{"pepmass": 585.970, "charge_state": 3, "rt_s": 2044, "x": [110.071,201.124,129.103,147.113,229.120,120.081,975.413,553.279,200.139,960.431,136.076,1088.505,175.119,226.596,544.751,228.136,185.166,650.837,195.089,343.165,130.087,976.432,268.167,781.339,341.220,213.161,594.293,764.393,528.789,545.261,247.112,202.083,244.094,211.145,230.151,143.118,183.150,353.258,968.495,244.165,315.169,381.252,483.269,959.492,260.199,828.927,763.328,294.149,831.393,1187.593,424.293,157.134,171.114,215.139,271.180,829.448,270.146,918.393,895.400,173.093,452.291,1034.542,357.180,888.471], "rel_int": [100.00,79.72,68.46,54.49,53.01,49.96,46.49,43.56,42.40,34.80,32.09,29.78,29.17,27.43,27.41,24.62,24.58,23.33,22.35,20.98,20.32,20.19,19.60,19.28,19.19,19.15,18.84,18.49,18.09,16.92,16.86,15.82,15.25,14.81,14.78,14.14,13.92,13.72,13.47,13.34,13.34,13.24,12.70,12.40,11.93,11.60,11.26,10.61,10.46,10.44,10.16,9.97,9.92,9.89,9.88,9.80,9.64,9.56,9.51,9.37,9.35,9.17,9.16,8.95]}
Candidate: VENILVIGHSC(cam)C(cam)GGIK
Est. probability: 99%
Formula: C74H126N22O23S2 | Monoisotopic mass: 1754.8808 Da | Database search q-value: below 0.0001 | Measured neutral mass: 1754.888 Da | Stretches of unproven order: S10-G14
Annotation:
110.071,Imm-H
129.103,y1-18
130.087,y1-17
143.118,IG-28 internal
147.113,y1
171.114,IG internal
185.166,LV-28 internal
195.089,GH internal
200.139,NI-28 internal
201.124,a2
213.161,LV internal
228.136,NI internal
229.120,b2
244.094,EN internal
260.199,y2
315.169,a3
341.220,NIL internal
343.165,b3
357.180,ENI internal
544.751,y10^2
594.293,y11^2
650.837,y12^2
763.328,y7-18
764.393,y14^2
781.339,y7
828.927,y15^2
918.393,y8
975.413,y9
1088.505,y10
1187.593,y11

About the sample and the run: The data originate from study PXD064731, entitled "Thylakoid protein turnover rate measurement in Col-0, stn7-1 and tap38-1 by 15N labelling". Sample species: Arabidopsis thaliana. Proteolysis was carried out with trypsin. Instrument: Orbitrap Exploris 240, HCD.